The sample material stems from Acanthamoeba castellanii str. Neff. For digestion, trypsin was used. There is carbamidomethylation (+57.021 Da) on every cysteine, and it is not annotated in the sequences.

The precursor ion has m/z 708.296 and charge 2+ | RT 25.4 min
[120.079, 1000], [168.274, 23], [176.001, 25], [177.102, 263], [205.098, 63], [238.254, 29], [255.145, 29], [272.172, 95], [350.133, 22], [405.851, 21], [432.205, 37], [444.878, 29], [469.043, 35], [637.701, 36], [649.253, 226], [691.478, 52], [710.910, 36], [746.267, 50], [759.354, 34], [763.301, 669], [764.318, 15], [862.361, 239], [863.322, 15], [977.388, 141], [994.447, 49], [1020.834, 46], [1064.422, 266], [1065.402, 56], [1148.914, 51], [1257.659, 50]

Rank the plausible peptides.
* GFFSDVNGCCPR | 99%

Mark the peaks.
* 272.172 = y2
* 432.205 = y3
* 649.253 = y5
* 763.301 = y6
* 862.361 = y7
* 977.388 = y8
* 1064.422 = y9
* 205.098 = b2
* 255.145 = y2-NH3
* 746.267 = y6-NH3
* 177.102 = a2
* 350.133 = FSD internal
* 120.079 = immonium F